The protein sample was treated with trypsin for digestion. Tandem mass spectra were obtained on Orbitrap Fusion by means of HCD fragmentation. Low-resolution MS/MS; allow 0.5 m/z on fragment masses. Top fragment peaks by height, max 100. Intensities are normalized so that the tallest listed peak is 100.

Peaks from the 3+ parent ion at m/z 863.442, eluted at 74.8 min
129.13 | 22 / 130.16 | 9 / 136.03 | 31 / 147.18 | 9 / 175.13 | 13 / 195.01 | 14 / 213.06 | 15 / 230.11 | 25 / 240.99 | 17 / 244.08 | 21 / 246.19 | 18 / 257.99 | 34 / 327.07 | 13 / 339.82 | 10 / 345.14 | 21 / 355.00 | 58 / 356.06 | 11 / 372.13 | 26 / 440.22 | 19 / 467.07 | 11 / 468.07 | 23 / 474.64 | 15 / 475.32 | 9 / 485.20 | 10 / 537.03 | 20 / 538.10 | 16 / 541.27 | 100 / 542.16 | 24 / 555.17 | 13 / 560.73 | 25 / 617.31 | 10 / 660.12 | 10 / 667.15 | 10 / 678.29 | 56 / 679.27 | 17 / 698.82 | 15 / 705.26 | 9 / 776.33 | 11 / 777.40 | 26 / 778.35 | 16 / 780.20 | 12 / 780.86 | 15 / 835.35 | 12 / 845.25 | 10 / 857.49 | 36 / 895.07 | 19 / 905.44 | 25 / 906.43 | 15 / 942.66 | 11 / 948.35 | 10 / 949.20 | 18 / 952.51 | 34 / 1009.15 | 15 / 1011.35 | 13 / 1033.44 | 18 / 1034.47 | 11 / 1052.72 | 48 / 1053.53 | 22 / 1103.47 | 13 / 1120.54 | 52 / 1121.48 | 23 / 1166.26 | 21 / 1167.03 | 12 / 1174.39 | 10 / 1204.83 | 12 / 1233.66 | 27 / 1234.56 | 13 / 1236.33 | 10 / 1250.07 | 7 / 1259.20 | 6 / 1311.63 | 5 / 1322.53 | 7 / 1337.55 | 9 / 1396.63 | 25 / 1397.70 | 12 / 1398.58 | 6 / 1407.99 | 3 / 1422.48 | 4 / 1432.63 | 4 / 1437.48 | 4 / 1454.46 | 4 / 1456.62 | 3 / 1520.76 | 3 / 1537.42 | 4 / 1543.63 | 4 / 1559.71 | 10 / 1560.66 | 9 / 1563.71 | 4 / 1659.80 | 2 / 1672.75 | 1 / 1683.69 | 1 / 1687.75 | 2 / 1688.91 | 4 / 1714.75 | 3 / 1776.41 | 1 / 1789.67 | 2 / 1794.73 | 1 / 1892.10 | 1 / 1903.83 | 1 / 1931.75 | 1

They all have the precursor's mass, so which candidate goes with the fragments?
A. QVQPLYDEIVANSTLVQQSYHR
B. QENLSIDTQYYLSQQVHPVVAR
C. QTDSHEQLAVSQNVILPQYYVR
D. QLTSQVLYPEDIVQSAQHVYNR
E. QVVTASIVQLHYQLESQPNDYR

QENLSIDTQYYLSQQVHPVVAR, listed as B. Matches (b and y ions) = 4 for A, 28 for B, 5 for C, 5 for D and 6 for E.

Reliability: 99%
Labelled peaks: 175.13 y(1); 246.19 y(2); 345.14 y(3); 541.27 y(5); 678.29 y(6); 339.82 y(6)++; 777.40 y(7); 905.44 y(8); 1033.44 y(9); 1120.54 y(10); 560.73 y(10)++; 1233.66 y(11); 617.31 y(11)++; 1396.63 y(12); 698.82 y(12)++; 1559.71 y(13); 780.86 y(13)++; 1687.75 y(14); 895.07 y(15)++; 1903.83 y(16); 952.51 y(16)++; 1009.15 y(17)++; 1052.72 y(18)++; 1166.26 y(20)++; 257.99 b(2); 372.13 b(3); 485.20 b(4); 1683.69 b(14); 327.07 y(3)-H2O; 1103.47 y(10)-NH3; 835.35 y(14)-H2O++; 240.99 b(2)-NH3; 355.00 b(3)-NH3; 467.07 b(4)-H2O; 468.07 b(4)-NH3; 555.17 b(5)-NH3; 1011.35 b(9)-H2O; 1174.39 b(10)-H2O; 1337.55 b(11)-H2O; 1794.73 b(15)-NH3; 230.11 a(2); 857.49 parent-H2O+++; 136.03 immonium Y; 356.06 b(3)-NH3 13C; 542.16 y(5) 13C; 679.27 y(6) 13C; 1034.47 y(9) 13C; 1121.48 y(10) 13C; 1234.56 y(11) 13C; 1397.70 y(12) 13C; 1560.66 y(13) 13C